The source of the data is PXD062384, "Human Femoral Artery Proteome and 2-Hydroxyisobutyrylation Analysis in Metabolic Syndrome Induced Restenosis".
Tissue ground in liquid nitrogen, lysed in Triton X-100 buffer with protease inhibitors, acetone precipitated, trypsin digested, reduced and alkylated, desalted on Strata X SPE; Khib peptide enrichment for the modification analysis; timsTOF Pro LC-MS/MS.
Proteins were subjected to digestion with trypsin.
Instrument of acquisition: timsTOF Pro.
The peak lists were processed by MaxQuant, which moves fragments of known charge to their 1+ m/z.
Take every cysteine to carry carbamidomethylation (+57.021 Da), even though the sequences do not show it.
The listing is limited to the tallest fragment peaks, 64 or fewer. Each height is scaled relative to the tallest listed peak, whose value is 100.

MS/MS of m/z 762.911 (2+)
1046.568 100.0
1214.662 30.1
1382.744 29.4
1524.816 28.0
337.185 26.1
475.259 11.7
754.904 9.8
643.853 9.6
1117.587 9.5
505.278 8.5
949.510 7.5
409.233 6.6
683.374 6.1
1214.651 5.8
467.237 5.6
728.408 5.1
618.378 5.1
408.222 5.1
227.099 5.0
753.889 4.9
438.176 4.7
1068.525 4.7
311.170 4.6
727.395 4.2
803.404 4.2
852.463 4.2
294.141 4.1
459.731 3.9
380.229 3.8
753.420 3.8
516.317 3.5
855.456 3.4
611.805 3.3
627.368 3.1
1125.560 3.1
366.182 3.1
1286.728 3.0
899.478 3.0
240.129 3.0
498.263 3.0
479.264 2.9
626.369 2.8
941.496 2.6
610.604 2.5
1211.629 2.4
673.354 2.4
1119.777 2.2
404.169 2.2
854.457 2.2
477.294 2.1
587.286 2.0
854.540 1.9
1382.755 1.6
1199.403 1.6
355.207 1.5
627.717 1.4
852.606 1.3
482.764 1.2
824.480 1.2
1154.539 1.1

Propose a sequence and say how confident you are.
{"AAPAPAPPPEPERPK": 0.99}

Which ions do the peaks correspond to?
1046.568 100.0 y9
1214.662 30.1 unassigned
1382.744 29.4 y13
1524.816 28.0 precursor
337.185 26.1 internal APAP
475.259 11.7 y8++
754.904 9.8 unassigned
643.853 9.6 unassigned
1117.587 9.5 y10
505.278 8.5 unassigned
949.510 7.5 y8
409.233 6.6 unassigned
683.374 6.1 y13-NH3++
1214.651 5.8 y11
467.237 5.6 unassigned
728.408 5.1 unassigned
618.378 5.1 unassigned
408.222 5.1 b5
227.099 5.0 unassigned
753.889 4.9 unassigned
438.176 4.7 unassigned
1068.525 4.7 unassigned
311.170 4.6 b4
727.395 4.2 y14++
803.404 4.2 unassigned
852.463 4.2 y7
294.141 4.1 unassigned
459.731 3.9 unassigned
380.229 3.8 a5
753.420 3.8 unassigned
516.317 3.5 unassigned
855.456 3.4 unassigned
611.805 3.3 unassigned
627.368 3.1 unassigned
1125.560 3.1 b12
366.182 3.1 unassigned
1286.728 3.0 unassigned
899.478 3.0 b10
240.129 3.0 unassigned
498.263 3.0 unassigned
479.264 2.9 b6
626.369 2.8 y5
941.496 2.6 unassigned
610.604 2.5 unassigned
1211.629 2.4 unassigned
673.354 2.4 b8
1119.777 2.2 unassigned
404.169 2.2 unassigned
854.457 2.2 unassigned
477.294 2.1 unassigned
587.286 2.0 unassigned
854.540 1.9 unassigned
1382.755 1.6 unassigned
1199.403 1.6 unassigned
355.207 1.5 unassigned
627.717 1.4 unassigned
852.606 1.3 unassigned
482.764 1.2 unassigned
824.480 1.2 unassigned
1154.539 1.1 unassigned

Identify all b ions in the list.
b4, b5, b6, b8, b10 and b12.

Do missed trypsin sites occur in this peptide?
Zero.